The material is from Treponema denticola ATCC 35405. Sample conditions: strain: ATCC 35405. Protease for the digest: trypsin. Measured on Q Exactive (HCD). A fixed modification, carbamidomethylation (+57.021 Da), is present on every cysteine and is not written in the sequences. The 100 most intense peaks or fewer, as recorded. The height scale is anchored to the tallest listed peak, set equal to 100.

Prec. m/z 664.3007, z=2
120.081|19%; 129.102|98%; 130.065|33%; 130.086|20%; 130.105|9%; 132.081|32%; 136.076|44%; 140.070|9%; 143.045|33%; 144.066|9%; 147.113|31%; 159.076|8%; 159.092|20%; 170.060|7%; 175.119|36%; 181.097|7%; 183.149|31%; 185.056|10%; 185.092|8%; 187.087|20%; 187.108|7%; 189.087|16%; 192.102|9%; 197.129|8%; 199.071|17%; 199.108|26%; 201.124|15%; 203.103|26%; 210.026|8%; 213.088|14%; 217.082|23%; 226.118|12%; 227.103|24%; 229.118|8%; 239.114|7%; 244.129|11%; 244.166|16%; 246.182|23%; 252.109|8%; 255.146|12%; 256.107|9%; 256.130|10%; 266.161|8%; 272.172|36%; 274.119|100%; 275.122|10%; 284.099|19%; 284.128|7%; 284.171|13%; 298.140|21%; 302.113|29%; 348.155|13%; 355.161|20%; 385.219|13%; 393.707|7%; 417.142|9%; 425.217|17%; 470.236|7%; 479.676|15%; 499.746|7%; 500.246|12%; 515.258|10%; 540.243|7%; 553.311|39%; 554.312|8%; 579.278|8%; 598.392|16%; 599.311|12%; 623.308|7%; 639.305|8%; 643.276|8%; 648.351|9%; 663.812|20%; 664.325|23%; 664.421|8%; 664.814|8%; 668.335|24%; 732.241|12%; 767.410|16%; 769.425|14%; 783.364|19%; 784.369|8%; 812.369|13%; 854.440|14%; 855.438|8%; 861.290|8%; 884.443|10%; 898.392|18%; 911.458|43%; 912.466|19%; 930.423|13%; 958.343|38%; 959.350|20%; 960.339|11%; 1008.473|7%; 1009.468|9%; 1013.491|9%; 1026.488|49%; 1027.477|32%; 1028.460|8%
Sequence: DWDGSVDSYRK
Confidence in the match: near certain
Molecular formula: C57H82N16O21
Calculated mass: 1326.5840 Da
Precursor error: +2.1 ppm
Protein: Metallo-beta-lactamase family protein (TDE_1078, Q73NS4)
Species: Treponema denticola
Precursor neutral mass: 1326.587 Da
Fragment assignments: [(147.113, "y1 +K"), (553.311, "y4 +SYR"), (668.335, "y5 +D"), (767.410, "y6 +V"), (854.440, "y7 +S"), (911.458, "y8 +G"), (1026.488, "y9 +D"), (302.113, "b2 +DW"), (417.142, "b3 +D"), (129.102, "y1-H2O"), (130.086, "y1-NH3"), (1008.473, "y9-H2O"), (1009.468, "y9-NH3"), (274.119, "a2"), (226.118, "GSV-H2O internal"), (244.129, "GSV internal"), (136.076, "immonium Y"), (159.092, "immonium W"), (130.105, "y1-H2O M+1"), (275.122, "a2 M+1"), (554.312, "y4 M+1"), (855.438, "y7 M+1"), (912.466, "y8 M+1")]